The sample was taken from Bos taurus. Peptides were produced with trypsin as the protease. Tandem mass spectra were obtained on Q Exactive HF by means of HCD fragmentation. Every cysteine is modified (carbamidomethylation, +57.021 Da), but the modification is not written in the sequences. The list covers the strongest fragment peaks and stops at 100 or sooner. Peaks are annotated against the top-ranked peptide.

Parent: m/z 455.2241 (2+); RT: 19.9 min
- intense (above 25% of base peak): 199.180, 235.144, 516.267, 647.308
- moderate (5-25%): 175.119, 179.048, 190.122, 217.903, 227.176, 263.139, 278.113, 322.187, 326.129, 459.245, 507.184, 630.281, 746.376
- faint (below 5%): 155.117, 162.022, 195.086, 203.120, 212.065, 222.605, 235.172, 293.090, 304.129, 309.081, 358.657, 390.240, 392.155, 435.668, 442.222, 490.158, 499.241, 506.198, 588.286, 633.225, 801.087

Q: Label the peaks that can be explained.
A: 175.12 y1; 322.19 y2; 459.25 y3; 516.27 y4; 647.31 y5; 746.38 y6; 263.14 b2; 442.22 y3-NH3; 499.24 y4-NH3; 630.28 y5-NH3; 235.14 a2; 195.09 int. GH; 326.13 int. MGH

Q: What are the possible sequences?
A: YVMGHFR, probability 0.99

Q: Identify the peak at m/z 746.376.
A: The peak at m/z 746.376 is assigned to y6, which represents the last 6 residues (VMGHFR), charge 1+.

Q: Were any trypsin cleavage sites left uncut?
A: Missed sites: 0.

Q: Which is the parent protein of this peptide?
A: Pro-opiomelanocortin (POMC, P01190), residues 77 to 83 (shared; other genes: 1).